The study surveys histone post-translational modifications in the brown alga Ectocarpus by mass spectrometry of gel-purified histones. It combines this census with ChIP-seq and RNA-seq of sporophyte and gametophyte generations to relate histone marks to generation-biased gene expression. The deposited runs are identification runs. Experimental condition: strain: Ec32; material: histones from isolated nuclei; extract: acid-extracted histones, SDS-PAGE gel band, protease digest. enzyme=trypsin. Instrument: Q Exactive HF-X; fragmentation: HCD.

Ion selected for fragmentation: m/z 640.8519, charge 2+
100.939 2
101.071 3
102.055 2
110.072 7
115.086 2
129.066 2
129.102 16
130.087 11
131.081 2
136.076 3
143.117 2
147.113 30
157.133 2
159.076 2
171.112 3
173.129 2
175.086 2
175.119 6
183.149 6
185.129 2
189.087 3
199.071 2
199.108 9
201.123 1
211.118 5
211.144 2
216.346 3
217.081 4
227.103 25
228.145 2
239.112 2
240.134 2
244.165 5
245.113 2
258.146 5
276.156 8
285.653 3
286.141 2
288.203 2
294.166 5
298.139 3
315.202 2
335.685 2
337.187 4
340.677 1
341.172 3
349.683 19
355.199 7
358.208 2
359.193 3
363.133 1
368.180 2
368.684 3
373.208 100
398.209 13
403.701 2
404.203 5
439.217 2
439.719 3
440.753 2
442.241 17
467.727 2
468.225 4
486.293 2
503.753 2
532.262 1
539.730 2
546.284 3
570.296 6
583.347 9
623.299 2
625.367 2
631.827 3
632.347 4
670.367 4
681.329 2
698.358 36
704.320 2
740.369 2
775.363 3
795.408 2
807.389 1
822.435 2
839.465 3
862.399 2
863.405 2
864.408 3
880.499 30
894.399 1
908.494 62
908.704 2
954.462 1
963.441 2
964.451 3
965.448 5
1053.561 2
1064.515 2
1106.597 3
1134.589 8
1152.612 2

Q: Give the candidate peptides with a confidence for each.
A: ARVDQQPLPEK
Certainty: 0.99

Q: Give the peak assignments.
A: y1 147.11, y2 276.16, y3 373.21, y4 486.29, y5 583.35, y7 839.47, y9 1053.56, b2 228.15, b4 442.24, b5 570.30, b5²⁺ 285.65, b6 698.36, b6²⁺ 349.68, b7 795.41, b7²⁺ 398.21, b8 908.49, b10 1134.59, y1-H2O 129.10, y1-NH3 130.09, y2-H2O 258.15, y3-H2O 355.20, y7-NH3 822.44, b2-NH3 211.12, b6-NH3 681.33, b6-H2O²⁺ 340.68, b6-NH3²⁺ 341.17, a6 670.37, a8 880.50, a10 1106.60, int. PL-CO 183.15, int. PE-CO 199.11, int. PL 211.14, int. PE 227.10, imm(Q) 101.07, imm(E) 102.06

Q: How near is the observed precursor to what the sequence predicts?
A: With a calculated m/z of 640.8515, the error comes to +0.6 ppm.

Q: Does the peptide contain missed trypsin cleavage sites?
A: 1, namely after R2.